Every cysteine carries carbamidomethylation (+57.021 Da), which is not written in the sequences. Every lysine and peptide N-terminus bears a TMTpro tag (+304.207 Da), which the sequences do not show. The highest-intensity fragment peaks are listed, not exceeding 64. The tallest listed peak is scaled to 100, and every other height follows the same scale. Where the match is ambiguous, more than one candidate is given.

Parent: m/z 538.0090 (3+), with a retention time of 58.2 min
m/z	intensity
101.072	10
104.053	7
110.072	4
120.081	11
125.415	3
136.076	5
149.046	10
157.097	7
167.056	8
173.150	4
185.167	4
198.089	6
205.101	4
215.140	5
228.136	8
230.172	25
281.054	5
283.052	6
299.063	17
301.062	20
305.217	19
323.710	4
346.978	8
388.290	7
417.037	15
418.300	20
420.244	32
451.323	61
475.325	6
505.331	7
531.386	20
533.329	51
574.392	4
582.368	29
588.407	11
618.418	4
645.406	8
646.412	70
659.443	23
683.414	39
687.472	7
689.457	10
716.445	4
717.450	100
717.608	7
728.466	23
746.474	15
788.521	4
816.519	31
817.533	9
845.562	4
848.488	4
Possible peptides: {"DILAVLTMK": "confident, 99%"}
Formula: C61[13C]14H132N12[15N]4O19S
Error: +7.8 ppm
Backbone bonds with an ion: 8 of 8
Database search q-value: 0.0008
Source protein: Heat shock 70 kDa protein 14 (Hspa14, Q99M31)
Observed mass: 1611.005 Da
Order not shown by the fragments: none
What each peak is:
* 104.05 = imm(M)
* 215.14 = internal LT
* 305.22 = cleaved tag
* 420.24 = b1+
* 451.32 = y1+
* 505.33 = a2+
* 533.33 = b2+
* 582.37 = y2+
* 618.42 = a3+
* 646.41 = b3+
* 683.41 = y3+
* 689.46 = a4+
* 717.45 = b4+
* 788.52 = a5+
* 816.52 = b5+

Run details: Source species: Mus musculus. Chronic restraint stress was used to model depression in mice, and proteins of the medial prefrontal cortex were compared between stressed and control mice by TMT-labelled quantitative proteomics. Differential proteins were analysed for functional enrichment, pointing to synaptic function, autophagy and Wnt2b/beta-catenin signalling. Sample conditions: material: medial prefrontal cortex. The digestion used trypsin. Recorded on Orbitrap Fusion Lumos.